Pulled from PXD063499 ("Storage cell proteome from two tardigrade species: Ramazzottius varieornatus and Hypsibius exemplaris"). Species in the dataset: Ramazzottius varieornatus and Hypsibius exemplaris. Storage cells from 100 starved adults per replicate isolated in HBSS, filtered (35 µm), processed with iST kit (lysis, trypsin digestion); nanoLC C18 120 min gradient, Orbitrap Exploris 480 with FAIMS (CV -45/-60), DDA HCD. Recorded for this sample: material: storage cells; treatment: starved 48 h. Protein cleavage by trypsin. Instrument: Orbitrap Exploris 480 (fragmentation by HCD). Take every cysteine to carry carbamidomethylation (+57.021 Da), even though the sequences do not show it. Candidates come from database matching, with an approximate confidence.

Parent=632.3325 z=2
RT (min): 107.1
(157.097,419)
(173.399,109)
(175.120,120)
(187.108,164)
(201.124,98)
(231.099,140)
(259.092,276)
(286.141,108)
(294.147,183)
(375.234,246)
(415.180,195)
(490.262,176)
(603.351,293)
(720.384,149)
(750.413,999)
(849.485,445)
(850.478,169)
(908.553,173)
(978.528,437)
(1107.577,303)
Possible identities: {"GVEEVFLDLSR": "near certain, 99%"}
Modifications: none
Formula: C56H90N14O19
Theoretical neutral mass: 1262.6507 Da
Explained intensity: 82%
Bonds covered: 8 of 10
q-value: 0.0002
Taxon: Ramazzottius varieornatus
Peak labels: b2+ at 157.097; y1+ at 175.120; internal LS at 201.124; internal EE-CO at 231.099; internal EE at 259.092; b3+ at 286.141; y3+ at 375.234; b4+ at 415.180; y4+ at 490.262; y5+ at 603.351; y6+ at 750.413; y7+ at 849.485; y8+ at 978.528; y9+ at 1107.577